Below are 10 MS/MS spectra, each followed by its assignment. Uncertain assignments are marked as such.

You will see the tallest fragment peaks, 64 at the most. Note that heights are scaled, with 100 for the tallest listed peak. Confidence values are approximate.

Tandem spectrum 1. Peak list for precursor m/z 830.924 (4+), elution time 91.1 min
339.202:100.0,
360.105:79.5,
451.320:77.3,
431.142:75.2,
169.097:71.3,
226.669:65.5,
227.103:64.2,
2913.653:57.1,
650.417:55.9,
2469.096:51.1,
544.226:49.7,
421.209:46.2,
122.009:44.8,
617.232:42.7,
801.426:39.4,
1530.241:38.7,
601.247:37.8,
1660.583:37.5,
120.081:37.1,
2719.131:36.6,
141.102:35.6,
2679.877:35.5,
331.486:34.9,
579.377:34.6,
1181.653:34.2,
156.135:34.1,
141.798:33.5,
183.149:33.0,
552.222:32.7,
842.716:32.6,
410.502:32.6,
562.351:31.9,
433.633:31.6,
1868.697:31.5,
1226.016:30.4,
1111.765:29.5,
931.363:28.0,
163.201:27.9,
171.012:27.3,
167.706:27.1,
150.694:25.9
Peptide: [Acetyl]-AC[Methylthio]PALGLEALQPLQPEPPPEPAFSEAQK[TMTpro]
Conf.: high
Protein match: LIM and calponin homology domains-containing protein 1 (LIMCH1, Q9UPQ0) | Neutral mass: 3319.667 Da
Fragment ions:
immonium F: 120.081
int LQP: 339.202
b3: 360.105
int PEPP: 421.209
b4: 431.142
y1: 451.320
b5: 544.226
y2-NH3: 562.351
y2: 579.377
b6: 601.247
y3: 650.417
y12^2: 801.426
y8: 1181.653

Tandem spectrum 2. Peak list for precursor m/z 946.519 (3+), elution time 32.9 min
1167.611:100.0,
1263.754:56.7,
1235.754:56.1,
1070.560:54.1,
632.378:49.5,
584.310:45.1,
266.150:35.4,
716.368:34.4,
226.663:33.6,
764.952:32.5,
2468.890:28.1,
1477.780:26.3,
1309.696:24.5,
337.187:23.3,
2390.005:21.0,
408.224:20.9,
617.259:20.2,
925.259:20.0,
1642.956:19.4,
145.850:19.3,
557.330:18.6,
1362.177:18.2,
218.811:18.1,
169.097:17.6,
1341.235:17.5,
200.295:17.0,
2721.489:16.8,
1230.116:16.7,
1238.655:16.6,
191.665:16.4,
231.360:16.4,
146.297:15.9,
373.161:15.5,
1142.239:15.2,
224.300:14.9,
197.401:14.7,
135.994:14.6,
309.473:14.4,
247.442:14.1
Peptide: [TMTpro]-AAPRPAPVAQPPAAAPPSAVGSSAAAPR
Conf.: high
Neutral mass: 2836.535 Da
Fragment ions:
int AP: 169.097
int PAP: 266.150
int PPAA: 337.187
y9^2: 408.224
y13^2: 584.310
b10^2: 632.378
y8: 716.368
b13^2: 764.952
y12: 1070.560
y13: 1167.611
a10: 1235.754
y14: 1238.655
b10: 1263.754
y15: 1309.696
y17: 1477.780

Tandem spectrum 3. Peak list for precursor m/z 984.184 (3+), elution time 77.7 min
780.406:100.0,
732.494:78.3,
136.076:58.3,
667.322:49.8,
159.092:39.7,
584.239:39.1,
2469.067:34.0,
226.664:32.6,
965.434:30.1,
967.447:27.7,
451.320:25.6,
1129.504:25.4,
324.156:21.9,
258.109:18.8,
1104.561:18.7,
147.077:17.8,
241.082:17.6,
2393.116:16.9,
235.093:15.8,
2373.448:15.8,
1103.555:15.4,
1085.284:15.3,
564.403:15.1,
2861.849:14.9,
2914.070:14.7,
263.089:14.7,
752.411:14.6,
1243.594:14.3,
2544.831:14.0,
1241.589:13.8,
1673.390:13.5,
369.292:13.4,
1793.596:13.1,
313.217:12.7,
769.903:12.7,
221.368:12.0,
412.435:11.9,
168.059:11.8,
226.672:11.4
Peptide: [TMTpro]-NVC[Methylthio]LPPEMEVALTEDQVPALK[TMTpro]
Conf.: high
Protein match: Microtubule-associated protein 4 (MAP4, P27816) | Neutral mass: 2949.530 Da
Fragment ions:
int PPE: 324.156
y1: 451.320
y2: 564.403
int PPEME: 584.239
b3: 667.322
y4: 732.494
a4: 752.411
b4: 780.406
b7: 1103.555
b7 M+1: 1104.561

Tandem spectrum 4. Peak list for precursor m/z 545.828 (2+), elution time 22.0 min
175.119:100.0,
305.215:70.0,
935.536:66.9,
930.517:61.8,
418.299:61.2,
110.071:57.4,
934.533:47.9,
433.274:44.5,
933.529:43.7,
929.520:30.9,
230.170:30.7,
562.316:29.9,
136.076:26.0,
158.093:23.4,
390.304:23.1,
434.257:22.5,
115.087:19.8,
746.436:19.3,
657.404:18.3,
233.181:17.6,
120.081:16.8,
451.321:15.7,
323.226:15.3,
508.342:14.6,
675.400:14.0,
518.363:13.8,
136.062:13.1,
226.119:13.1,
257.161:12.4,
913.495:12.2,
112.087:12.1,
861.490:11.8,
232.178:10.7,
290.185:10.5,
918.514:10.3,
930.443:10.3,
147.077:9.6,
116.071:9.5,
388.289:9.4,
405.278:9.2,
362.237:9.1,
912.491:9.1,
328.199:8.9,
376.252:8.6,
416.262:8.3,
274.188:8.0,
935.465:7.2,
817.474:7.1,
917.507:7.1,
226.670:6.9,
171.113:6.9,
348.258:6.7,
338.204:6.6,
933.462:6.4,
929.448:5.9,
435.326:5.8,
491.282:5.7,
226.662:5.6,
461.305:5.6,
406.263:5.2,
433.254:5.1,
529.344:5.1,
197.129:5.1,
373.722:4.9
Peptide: [TMTpro]-EQLAAVR
Conf.: high
Protein match: UBX domain-containing protein 1 (UBXN1, Q04323) | Neutral mass: 1089.641 Da
Fragment ions:
immonium R-NH3: 112.087
y1-NH3: 158.093
y1: 175.119
y2-NH3: 257.161
y2: 274.188
tag ion: 305.215
y3-NH3: 328.199
a1: 406.263
y4: 416.262
b1: 434.257
y5: 529.344
b2: 562.316
y6: 657.404
b3: 675.400
b4: 746.436
b5: 817.474

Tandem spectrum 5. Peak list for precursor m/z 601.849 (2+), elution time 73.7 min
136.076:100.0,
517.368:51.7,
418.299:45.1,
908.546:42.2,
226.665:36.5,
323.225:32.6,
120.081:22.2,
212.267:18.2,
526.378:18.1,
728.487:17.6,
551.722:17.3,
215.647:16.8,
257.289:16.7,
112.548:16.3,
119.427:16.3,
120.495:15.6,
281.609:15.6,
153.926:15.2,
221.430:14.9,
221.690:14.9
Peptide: not identified
Neutral mass: 1201.683 Da

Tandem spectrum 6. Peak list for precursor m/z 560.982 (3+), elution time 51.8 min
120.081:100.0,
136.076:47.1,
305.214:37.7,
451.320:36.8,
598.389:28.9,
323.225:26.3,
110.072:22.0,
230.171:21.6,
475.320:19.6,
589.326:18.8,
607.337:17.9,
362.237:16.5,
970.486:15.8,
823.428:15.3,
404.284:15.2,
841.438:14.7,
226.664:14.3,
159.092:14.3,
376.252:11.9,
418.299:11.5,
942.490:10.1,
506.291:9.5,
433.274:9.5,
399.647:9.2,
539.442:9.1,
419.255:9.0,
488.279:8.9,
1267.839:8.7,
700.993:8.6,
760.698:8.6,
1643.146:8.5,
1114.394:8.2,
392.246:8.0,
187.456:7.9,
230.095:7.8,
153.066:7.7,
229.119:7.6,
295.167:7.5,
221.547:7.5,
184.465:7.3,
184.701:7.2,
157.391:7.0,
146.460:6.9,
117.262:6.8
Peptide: [TMTpro]-NSTFSEIFK[TMTpro]
Conf.: very high
Protein match: Transketolase (TKT, P29401) | Neutral mass: 1679.924 Da
Fragment ions:
immonium F: 120.081
tag ion: 305.214
b1: 419.255
y1: 451.320
b2-H2O: 488.279
b2: 506.291
b3-H2O: 589.326
y2: 598.389
b3: 607.337
b5-H2O: 823.428
b5: 841.438
a6: 942.490
b6: 970.486

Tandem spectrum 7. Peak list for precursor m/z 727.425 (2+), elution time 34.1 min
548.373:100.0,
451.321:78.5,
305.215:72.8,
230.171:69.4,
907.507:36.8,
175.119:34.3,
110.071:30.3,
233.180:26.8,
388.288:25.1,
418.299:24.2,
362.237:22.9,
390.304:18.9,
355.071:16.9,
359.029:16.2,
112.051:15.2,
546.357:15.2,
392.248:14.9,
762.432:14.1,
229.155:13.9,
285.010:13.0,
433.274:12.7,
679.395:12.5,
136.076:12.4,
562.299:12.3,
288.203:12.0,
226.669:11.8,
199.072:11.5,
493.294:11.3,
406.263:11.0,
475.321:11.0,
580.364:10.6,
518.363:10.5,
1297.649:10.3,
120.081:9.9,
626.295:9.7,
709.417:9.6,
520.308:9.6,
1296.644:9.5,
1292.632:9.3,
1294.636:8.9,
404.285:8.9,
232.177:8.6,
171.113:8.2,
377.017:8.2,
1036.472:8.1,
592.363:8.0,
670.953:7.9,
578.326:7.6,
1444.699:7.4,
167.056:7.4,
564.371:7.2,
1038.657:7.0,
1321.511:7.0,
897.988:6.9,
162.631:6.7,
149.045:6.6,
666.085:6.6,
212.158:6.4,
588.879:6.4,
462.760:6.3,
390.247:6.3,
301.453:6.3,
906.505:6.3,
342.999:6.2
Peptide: unidentified
Neutral mass: 1452.835 Da

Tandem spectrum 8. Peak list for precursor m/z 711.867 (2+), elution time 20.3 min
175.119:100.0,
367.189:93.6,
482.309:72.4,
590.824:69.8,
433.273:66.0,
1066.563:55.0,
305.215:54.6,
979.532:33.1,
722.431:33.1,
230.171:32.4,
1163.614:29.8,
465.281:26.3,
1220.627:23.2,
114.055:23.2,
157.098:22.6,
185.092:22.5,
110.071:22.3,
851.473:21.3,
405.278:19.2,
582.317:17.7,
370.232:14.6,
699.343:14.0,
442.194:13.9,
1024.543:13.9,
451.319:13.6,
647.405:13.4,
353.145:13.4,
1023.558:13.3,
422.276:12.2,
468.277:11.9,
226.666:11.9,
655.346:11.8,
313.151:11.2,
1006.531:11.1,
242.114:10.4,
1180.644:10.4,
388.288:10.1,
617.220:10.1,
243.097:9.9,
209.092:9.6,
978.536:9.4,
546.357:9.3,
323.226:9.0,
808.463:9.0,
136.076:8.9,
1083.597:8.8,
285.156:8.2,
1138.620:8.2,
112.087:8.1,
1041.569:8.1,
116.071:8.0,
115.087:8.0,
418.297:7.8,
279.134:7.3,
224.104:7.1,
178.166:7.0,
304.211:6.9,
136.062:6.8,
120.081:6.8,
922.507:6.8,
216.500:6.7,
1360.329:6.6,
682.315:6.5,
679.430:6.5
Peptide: [Acetyl]-AEPSGAETRPPIR
Conf.: high
Protein match: Ubiquilin-4 (UBQLN4, Q9NRR5) | Neutral mass: 1421.719 Da
Fragment ions:
immonium R-NH3: 112.087
b1: 114.055
int PS-CO: 157.098
y1: 175.119
int PS: 185.092
int PSG-H2O: 224.104
int PSG: 242.114
b2: 243.097
int PSGA: 313.151
y6^2: 370.232
int PSGAE: 442.194
y4-NH3: 465.281
y4: 482.309
y11-NH3^2: 582.317
y11^2: 590.824
y12^2: 655.346
y6-NH3: 722.431
y7-NH3: 851.473
y8-NH3: 922.507
y9-NH3: 979.532
y10-NH3: 1066.563
y10: 1083.597
y11-NH3: 1163.614
y11: 1180.644

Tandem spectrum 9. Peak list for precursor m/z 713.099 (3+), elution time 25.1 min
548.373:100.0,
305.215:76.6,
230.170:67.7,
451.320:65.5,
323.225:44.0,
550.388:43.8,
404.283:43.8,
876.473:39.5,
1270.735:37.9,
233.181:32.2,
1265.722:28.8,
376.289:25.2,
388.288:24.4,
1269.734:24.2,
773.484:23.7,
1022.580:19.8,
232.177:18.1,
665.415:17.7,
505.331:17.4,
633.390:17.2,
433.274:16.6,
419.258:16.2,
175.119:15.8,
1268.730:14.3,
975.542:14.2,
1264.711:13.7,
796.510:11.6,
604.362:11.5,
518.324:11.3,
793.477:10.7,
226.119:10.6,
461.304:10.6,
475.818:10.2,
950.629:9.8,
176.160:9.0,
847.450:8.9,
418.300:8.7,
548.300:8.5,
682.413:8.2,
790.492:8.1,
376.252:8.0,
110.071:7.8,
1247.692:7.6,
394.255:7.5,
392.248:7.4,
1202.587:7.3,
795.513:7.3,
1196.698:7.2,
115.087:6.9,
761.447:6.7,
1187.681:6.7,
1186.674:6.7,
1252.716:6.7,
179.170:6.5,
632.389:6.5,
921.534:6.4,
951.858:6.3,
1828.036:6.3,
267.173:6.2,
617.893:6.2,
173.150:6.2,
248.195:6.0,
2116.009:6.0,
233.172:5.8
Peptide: no confident match
Neutral mass: 2136.275 Da

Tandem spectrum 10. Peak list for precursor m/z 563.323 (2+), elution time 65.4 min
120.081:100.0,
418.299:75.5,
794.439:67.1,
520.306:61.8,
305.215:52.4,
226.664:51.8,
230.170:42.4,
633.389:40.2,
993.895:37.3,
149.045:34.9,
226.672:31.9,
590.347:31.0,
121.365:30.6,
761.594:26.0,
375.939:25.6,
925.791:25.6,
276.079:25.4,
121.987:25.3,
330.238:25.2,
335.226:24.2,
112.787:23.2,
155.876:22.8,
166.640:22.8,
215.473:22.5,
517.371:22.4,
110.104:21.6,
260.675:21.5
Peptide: not identified
Neutral mass: 1124.631 Da

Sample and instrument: Material from Homo sapiens was analysed. Conditions of this sample: strain: LNCaP; material: nuclear lysate. The protein sample was treated with trypsin for digestion. Mass spectrometer Orbitrap Exploris 480, fragmentation HCD.